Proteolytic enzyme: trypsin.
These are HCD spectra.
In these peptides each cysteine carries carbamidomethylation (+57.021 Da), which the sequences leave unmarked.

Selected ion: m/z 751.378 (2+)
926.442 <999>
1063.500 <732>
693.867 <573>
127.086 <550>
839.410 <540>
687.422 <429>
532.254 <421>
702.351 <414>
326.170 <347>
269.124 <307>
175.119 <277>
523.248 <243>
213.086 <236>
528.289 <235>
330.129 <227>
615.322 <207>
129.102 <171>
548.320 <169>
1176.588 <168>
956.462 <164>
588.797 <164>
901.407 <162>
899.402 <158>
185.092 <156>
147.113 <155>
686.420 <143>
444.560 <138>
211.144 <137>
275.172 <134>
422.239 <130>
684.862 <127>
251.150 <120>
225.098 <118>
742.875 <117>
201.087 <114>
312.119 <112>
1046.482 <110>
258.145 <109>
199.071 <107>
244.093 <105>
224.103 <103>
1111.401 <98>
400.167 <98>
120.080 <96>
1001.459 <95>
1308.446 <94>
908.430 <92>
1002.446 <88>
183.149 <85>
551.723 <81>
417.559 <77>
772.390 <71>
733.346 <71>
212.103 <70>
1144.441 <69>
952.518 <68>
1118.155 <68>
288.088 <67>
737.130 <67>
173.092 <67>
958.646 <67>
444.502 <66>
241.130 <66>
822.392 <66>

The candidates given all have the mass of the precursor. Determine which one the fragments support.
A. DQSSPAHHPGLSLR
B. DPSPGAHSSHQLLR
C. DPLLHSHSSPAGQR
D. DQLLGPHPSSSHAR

The peptide is DPLLHSHSSPAGQR (C).

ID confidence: secure
Fragment ions: y1 (175.119) | int. PL-CO (183.149) | a2 (185.092) | int. PL (211.144) | b2 (213.086) | int. HS (225.098) | int. LH (251.150) | b3 (326.170) | y10-H2O^2 (523.248) | y5 (528.289) | y10^2 (532.254) | int. PLLHS (548.320) | y11^2 (588.797) | y6 (615.322) | y13-H2O^2 (684.862) | y13^2 (693.867) | y7 (702.351) | y8-NH3 (822.392) | y8 (839.410) | y9-H2O (908.430) | y9 (926.442) | b9-H2O (956.462) | y10-NH3 (1046.482) | y10 (1063.500) | y11 (1176.588)